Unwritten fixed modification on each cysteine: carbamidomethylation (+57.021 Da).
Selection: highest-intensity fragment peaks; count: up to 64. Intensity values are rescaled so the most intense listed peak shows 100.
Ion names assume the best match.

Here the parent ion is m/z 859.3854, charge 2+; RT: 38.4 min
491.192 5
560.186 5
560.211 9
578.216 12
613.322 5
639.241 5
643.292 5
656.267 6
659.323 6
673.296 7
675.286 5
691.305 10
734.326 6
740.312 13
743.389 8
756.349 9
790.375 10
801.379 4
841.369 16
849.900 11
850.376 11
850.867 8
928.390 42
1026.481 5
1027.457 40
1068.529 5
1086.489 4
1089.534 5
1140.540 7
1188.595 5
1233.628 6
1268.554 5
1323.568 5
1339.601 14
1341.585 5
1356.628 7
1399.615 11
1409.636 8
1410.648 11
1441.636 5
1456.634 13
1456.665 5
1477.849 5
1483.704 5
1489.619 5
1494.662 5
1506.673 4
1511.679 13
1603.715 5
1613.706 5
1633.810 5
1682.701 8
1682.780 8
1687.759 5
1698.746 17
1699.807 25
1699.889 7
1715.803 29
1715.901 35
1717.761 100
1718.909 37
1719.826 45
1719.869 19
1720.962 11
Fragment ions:
- 740.312: y6
- 841.369: y7 +T
- 928.390: y8 +S
- 1027.457: y9 +V
- 1140.540: y10 +I
- 1456.634: y13 +NDS
- 1603.715: y14 +F
- 491.192: b4
- 578.216: b5 +S
- 691.305: b6 +I
- 790.375: b7 +V
- 560.211: b5-H2O
- 673.296: b6-H2O
- 850.376: p-H2O++
- 850.867: p-NH3++
- 1717.761: p
Suggested sequence: NFNDSIVSTSDEDFK
Probability: 99%
Alternatives: none close
PTMs: none
Elemental formula: C73H108N18O30
Matched intensity: 39%
Backbone bonds with an ion: 8 of 14
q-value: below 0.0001
Protein: DUF4919 domain-containing protein (D1632_02610, A0A3M7LFJ0)
Protein's organism: Chryseobacterium nematophagum

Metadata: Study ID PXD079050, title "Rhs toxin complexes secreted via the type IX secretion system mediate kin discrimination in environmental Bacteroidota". Biological source: Chryseobacterium nematophagum. Sample conditions: material: culture supernatant (secreted proteins); time: overnight culture; extract: TCA precipitation. The digestion used trypsin. Note that the instrument was timsTOF HT.